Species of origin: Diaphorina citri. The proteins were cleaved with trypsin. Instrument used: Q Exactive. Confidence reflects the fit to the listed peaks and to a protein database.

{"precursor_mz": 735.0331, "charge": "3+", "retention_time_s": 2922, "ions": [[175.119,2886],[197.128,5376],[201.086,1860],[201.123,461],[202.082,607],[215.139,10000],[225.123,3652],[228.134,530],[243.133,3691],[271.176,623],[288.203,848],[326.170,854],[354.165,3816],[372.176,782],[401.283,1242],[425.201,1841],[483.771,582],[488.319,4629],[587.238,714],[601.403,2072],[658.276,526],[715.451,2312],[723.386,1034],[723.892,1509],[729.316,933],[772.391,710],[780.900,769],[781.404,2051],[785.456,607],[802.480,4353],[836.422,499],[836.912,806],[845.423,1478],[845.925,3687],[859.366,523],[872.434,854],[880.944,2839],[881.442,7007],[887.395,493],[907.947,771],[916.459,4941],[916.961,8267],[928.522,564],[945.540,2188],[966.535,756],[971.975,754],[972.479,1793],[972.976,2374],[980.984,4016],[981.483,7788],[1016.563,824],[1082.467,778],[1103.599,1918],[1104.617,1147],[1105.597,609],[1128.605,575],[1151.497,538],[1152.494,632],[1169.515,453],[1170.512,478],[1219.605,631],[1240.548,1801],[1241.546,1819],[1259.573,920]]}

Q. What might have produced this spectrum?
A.
1. ELEAAEDRADSAE[Methyl]SNLSLIR | strong

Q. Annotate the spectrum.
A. y1 at 175.12 | int(EA) at 201.09 | int(LS) at 201.12 | int(SN) at 202.08 | a2 at 215.14 | b2-H2O at 225.12 | int(NL) at 228.13 | b2 at 243.13 | y2-NH3 at 271.18 | y2 at 288.20 | b3-H2O at 354.17 | b3 at 372.18 | y3 at 401.28 | b4-H2O at 425.20 | y4 at 488.32 | y5 at 601.40 | y6 at 715.45 | y13++ at 723.39 | y13++ isotope at 723.89 | y14-NH3++ at 772.39 | y14++ at 780.90 | y7-NH3 at 785.46 | y7 at 802.48 | y15-H2O++ at 836.42 | y15-NH3++ at 836.91 | y15++ at 845.42 | y16-NH3++ at 872.43 | y16++ at 880.94 | y17-NH3++ at 907.95 | y17++ at 916.46 | y17++ isotope at 916.96 | y8-NH3 at 928.52 | y8 at 945.54 | y18-H2O++ at 971.98 | y18-NH3++ at 972.48 | y18-NH3++ isotope at 972.98 | y18++ at 980.98 | y18++ isotope at 981.48 | y9 at 1016.56 | b10-H2O at 1082.47 | y10 at 1103.60 | b11-H2O at 1169.52 | b11-H2O isotope at 1170.51 | b12-H2O at 1240.55 | b12-NH3 at 1241.55

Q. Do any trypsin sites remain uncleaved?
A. No cut occurred after R8, so the count is 1.